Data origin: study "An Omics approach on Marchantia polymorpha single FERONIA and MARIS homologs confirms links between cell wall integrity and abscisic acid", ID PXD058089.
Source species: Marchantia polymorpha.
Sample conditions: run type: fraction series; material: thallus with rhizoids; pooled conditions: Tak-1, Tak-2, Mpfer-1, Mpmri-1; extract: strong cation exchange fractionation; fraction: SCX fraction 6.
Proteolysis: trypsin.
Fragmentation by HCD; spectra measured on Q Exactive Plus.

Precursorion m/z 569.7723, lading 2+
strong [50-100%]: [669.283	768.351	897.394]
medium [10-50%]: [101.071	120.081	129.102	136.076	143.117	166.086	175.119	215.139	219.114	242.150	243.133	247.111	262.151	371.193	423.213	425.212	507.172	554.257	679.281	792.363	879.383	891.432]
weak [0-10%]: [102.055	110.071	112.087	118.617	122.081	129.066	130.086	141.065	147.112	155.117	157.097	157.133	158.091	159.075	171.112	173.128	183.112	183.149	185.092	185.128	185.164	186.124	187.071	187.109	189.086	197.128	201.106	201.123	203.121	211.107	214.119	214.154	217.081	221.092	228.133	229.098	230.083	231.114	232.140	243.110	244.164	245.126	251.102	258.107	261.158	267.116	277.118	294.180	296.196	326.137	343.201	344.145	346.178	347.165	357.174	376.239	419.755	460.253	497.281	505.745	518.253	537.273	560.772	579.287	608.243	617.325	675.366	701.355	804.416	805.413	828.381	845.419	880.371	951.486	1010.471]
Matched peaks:
175.119: y1
262.151: y2
425.212: y3
554.257: y4
669.283: y5
768.351: y6
897.394: y7
1010.471: y8
505.745: y8^2
129.066: b2
242.150: b3
371.193: b4
158.091: y1-NH3
245.126: y2-NH3
326.137: y5-H2O^2
879.383: y7-H2O
880.371: y7-NH3
101.071: a2
214.154: a3
560.772: p-H2O^2
157.133: int AI-CO
185.128: int AI
215.139: int IE-CO
243.133: int IE
251.102: int YS
344.145: int EVD
102.055: immonium E
112.087: immonium R-NH3
136.076: immonium Y
Shortlist: {"GAIEVDEYSR": "high, 99%"}
Calculated mass: 1137.5302 Da
Precursor mass error: -0.1 ppm
Bonds covered: 8 of 9
Probably mixed in: VM[Oxidation]VIAC[Carbamidomethyl]ADSR, charge 2, m/z 569.27; its peaks: b2 247.111, b3 346.178, y5 608.243, y6 679.281, y7 792.363, y8 891.432